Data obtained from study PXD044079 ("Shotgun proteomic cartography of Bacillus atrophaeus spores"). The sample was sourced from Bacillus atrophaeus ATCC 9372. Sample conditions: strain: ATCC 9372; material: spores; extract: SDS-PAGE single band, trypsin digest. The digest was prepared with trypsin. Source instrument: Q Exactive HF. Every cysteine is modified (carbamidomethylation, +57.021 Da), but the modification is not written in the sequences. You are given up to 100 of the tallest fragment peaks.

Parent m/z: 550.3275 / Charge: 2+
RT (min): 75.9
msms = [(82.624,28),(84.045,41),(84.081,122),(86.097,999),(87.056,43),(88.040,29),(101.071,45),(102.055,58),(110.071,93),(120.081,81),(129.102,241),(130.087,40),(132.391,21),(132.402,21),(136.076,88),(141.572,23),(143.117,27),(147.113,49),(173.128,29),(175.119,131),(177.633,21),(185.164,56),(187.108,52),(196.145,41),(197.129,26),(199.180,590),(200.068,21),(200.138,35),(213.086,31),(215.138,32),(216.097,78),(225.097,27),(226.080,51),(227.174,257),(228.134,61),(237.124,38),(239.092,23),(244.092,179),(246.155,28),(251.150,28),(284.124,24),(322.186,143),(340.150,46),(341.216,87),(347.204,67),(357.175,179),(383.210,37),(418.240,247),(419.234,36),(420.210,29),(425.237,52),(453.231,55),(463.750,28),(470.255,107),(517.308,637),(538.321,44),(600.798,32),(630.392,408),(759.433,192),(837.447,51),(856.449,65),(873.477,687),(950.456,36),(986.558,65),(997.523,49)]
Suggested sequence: LLNEIVATAR
Probability correct: 99%
Modified residues: none
Molecular formula: C48H86N14O15
Calculated mass: 1098.6397 Da
Protein: Spore peptidoglycan hydrolase (BATR1942_18690, A0ABN3ZFU9)
Species: Bacillus atrophaeus
Fragment ions:
86.097,imm L/I
873.477,y8
517.308,y5
199.180,a2
630.392,y6
227.174,b2
418.240,y4
759.433,y7
244.092,int NE
357.175,int LNE
175.119,y1
470.255,b4
341.216,b3
216.097,int NE-CO
347.204,y3
986.558,y9
856.449,y8-NH3
228.134,int LN
102.055,imm E
453.231,b4-NH3
226.080,int NE-H2O
87.056,imm N
84.045,imm E-H2O
200.138,int LN-CO
246.155,y2